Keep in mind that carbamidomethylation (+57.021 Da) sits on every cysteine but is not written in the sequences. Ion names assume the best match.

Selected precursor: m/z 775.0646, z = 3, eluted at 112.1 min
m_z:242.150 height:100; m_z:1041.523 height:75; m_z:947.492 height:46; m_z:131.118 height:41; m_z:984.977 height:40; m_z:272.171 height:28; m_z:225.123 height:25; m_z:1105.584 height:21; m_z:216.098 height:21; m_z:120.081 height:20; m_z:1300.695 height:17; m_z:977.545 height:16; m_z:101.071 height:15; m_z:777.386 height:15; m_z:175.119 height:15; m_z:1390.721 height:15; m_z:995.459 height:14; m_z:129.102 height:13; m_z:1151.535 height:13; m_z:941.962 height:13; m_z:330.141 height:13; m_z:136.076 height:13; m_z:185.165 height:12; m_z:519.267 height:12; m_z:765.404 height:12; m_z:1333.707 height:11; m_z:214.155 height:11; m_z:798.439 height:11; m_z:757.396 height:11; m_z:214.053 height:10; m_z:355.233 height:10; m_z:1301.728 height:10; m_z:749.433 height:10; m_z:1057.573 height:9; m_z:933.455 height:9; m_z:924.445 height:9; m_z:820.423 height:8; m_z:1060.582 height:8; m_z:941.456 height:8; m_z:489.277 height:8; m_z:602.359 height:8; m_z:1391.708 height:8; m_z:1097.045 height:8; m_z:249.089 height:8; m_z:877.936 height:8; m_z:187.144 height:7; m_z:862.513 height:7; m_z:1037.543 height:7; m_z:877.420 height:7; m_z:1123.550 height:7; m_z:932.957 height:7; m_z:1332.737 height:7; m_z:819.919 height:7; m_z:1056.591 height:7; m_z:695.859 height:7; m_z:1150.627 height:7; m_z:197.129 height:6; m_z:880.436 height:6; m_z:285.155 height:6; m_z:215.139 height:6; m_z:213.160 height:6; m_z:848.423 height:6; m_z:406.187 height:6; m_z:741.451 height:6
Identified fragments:
175.119 → y1
406.187 → y3
519.267 → y4
765.404 → y6
880.436 → y7
995.459 → y8
1123.550 → y9
1333.707 → y11
1390.721 → y12
695.859 → y12^2+
819.919 → y14^2+
877.420 → y15^2+
941.456 → y16^2+
984.977 → y17^2+
1041.523 → y18^2+
242.150 → b2
355.233 → b3
933.455 → b8
932.957 → y16-NH3^2+
1097.045 → y19-NH3^2+
225.123 → b2-NH3
214.155 → a2
185.165 → int(VL-CO)
213.160 → int(VL)
216.098 → int(SQ)
101.071 → immonium Q
120.081 → immonium F
820.423 → y14^2+ 13C
941.962 → y16^2+ 13C
Likeliest peptide: LQLSQDTFGPIKDDFVLACR (0.99)
PTMs: only the fixed ones
Elemental formula: C103H163N27O32S
Calculated mass: 2322.1678 Da
Precursor neutral mass: 2322.172 Da
Order taken from the database: L1-Q2, T7-F8, P10-I11, F15-V16, A18-C19

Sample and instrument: The proteins had been digested by trypsin. Acquisition: HCD on Orbitrap Exploris 480.